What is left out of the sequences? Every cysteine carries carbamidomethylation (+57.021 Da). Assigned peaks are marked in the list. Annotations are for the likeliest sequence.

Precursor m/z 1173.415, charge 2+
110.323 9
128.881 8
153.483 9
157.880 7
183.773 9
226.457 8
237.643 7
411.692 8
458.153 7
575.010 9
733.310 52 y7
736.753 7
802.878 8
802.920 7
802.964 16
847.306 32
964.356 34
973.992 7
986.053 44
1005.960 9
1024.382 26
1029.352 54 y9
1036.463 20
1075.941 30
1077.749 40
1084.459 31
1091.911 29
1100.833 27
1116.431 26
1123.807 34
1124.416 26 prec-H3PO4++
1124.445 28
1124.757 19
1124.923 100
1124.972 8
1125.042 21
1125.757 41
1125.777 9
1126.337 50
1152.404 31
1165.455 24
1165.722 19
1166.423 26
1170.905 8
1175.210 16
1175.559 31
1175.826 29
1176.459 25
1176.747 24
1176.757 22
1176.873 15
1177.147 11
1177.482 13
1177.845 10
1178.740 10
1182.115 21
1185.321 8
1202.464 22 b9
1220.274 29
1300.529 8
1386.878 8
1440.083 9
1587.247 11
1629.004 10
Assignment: RIACEEEFS(+79.97)DS(+79.97)EEEGEGGR
ID confidence: tentative, 60%
Other contenders: anything else [tentative, 40%]
Precursor neutral mass: 2344.815 Da

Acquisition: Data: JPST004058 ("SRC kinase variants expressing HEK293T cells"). The sample material stems from Homo sapiens. Experimental condition: strain: HEK293T; material: cell lysate; extract: TiO2 phosphopeptide enrichment. The protease used was trypsin.